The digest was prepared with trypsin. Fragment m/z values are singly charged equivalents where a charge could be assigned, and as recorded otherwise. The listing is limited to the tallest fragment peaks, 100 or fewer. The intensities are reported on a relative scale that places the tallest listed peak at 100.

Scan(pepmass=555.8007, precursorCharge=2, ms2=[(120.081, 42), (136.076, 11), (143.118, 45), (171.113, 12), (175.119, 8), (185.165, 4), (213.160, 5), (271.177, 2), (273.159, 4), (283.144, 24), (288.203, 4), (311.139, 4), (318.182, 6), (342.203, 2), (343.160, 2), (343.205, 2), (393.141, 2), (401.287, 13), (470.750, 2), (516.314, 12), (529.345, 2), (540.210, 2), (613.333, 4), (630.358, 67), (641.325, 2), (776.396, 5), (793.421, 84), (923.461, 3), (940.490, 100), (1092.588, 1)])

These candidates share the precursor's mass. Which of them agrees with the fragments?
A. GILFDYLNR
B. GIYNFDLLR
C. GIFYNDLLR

Answer: C

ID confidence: 99%
Annotation: 120.081 [imm. F]; 136.076 [imm. Y]; 143.118 [a2]; 171.113 [b2]; 175.119 [y1]; 271.177 [y2-NH3]; 283.144 [int(FY-CO)]; 288.203 [y2]; 311.139 [int(FY)]; 318.182 [b3]; 342.203 [int(DLL)]; 343.160 [int(NDL)]; 393.141 [int(YND)]; 401.287 [y3]; 470.750 [y7++]; 516.314 [y4]; 540.210 [int(FYND)]; 613.333 [y5-NH3]; 630.358 [y5]; 776.396 [y6-NH3]; 793.421 [y6]; 923.461 [y7-NH3]; 940.490 [y7]